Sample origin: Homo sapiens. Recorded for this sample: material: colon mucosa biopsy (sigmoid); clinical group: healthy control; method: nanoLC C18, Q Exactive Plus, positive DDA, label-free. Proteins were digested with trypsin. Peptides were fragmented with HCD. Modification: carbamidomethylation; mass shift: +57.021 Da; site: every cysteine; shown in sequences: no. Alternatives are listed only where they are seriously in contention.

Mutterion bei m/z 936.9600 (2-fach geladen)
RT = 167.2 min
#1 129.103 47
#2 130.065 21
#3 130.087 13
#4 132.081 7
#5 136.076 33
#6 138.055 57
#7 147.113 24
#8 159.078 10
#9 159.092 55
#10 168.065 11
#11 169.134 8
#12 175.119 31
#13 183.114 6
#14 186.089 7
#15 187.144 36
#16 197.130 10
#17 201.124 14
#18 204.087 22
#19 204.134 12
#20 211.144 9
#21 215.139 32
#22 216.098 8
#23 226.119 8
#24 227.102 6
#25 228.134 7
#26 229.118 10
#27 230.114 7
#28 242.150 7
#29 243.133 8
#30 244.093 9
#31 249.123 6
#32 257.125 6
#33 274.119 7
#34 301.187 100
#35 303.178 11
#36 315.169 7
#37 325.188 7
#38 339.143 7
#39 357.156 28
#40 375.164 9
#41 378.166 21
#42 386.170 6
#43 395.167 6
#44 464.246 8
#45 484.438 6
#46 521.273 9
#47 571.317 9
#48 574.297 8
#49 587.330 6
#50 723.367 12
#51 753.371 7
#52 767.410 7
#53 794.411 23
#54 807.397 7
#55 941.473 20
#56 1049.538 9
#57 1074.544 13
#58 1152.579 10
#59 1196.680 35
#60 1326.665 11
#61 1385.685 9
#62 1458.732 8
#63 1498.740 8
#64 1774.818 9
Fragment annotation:
129.103 y1-H2O
130.087 y1-NH3
136.076 Y immonium
147.113 y1
159.092 W immonium
204.134 y2
274.119 b2
301.187 y3
357.156 b3-H2O
375.164 b3
464.246 y4
521.273 y5
723.367 y7
794.411 y8
941.473 y9
1498.740 y14
Best match: WSTISEN[Deamidated]LFATTGYPGK
Reliability: 90%
Alternative assignments: WSTISENLFATTGYPGK picked at isotope +1 (confidence 5%)
Modifications: deamidation on N7
Chemical formula: C86H125N19O28
Monoisotopic mass: 1871.8941 Da
Precursor mass error: +6.0 ppm
Share of listed intensity explained: 41%
Backbone bonds with an ion: 10 of 16
From protein: Nucleoporin Nup37 (NUP37, Q8NFH4)
Order taken from the database: W1-S2, I4-L8